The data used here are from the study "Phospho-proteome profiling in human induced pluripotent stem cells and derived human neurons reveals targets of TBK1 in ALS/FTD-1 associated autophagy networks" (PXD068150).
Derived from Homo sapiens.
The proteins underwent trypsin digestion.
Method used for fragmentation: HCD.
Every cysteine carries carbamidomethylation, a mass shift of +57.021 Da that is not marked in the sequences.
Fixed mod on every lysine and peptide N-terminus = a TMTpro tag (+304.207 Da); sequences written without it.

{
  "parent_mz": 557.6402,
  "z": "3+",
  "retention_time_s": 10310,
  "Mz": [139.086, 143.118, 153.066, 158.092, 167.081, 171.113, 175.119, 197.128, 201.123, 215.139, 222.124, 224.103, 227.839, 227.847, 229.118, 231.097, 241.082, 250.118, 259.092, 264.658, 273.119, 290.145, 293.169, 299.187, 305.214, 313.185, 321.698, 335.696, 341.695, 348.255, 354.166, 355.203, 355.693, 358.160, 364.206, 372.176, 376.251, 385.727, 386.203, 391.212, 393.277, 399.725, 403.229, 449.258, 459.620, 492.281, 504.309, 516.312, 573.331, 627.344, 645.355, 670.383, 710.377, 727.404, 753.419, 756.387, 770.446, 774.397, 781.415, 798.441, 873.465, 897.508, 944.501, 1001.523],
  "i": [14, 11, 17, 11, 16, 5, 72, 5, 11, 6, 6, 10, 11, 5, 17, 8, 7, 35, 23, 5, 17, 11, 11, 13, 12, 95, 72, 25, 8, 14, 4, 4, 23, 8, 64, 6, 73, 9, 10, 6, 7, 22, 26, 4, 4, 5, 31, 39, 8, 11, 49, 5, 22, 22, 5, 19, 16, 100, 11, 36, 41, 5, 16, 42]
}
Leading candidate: AQS[Dehydrated]PGAVEEILDR, 90%
Theoretical neutral mass: 1669.8960 Da; Mass error: +1.7 ppm; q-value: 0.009
Fragment assignments: 175.119 [y1], 290.145 [y2], 403.229 [y3], 516.312 [y4], 645.355 [y5], 774.397 [y6], 873.465 [y7], 944.501 [y8], 1001.523 [y9], 376.251 [b1], 504.309 [b2], 573.331 [b3], 670.383 [b4], 727.404 [b5], 798.441 [b6], 897.508 [b7], 158.092 [y1-NH3], 273.119 [y2-NH3], 386.203 [y3-NH3], 627.344 [y5-H2O], 756.387 [y6-H2O], 710.377 [b5-NH3], 781.415 [b6-NH3], 348.255 [a1], 770.446 [a6], 139.086 [int S[Dehydrated]P-CO], 143.118 [int AV-CO], 167.081 [int S[Dehydrated]P], 171.113 [int AV], 201.123 [int VE-CO], 224.103 [int S[Dehydrated]PG], 229.118 [int VE], 231.097 [int EE-CO], 241.082 [int EE-H2O], 259.092 [int EE], 354.166 [int EEI-H2O], 358.160 [int VEE], 372.176 [int EEI], 305.214 [whole tag]